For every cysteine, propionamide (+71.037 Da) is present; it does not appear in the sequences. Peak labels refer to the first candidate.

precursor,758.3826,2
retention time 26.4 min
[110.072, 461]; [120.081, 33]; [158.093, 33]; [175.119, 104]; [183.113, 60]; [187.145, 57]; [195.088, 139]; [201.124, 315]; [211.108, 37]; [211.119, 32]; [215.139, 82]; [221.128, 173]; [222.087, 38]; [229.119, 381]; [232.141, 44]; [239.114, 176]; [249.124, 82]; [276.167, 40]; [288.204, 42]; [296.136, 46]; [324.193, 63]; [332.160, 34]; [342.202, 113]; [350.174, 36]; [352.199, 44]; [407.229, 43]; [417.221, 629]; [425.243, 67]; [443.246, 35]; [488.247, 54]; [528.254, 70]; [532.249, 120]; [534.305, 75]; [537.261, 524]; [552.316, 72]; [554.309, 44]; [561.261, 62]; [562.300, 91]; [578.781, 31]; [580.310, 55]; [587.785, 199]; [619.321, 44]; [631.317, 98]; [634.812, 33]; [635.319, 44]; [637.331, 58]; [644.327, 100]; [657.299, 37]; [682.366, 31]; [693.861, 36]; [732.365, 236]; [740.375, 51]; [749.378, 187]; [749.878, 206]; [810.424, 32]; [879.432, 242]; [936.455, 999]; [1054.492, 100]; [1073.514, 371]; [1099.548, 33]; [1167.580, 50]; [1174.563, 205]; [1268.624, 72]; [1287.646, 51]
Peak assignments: y1 +R at 175.119; y2 +G at 232.141; y4 +GQ at 417.221; y5 +D at 532.249; y6 +V at 631.317; y7 +T at 732.365; y8 +F at 879.432; y9 +G at 936.455; y10 +H at 1073.514; y10²⁺ at 537.261; y11 +T at 1174.563; y11²⁺ at 587.785; y12 +L at 1287.646; y12²⁺ at 644.327; y13²⁺ +V at 693.861; b2 +EV at 229.119; b3 +L at 342.202; b4 +T at 443.246; b5 +H at 580.310; b6 +G at 637.331; b10 at 1099.548; b11²⁺ +G at 578.781; y1-NH3 at 158.093; y10-H2O²⁺ at 528.254; y12-H2O²⁺ at 635.319; b2-H2O at 211.108; b3-H2O at 324.193; b4-H2O at 425.243; b5-H2O at 562.300; b6-H2O at 619.321; a2 at 201.124; a5 at 552.316; prec-H2O²⁺ at 749.378; internal-LT-CO at 187.145; internal-HG at 195.088; internal-TH-CO at 211.119; internal-LT at 215.139; internal-FT-CO at 221.128; internal-TH at 239.114; internal-FT at 249.124; internal-THG at 296.136; internal-LTH at 352.199; Imm-H at 110.072; Imm-F at 120.081; prec-H2O²⁺ iso1 at 749.878
Putative peptide: EVLTHGFTVDGQGR, probability 0.99
Mods: none
Molecular formula: C65H102N20O22
Precursor error: +1.9 ppm
Matched intensity: 89%
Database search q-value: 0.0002
Residues whose order the peaks leave open: none

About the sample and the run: Protease used: trypsin. Which instrument? Q Exactive.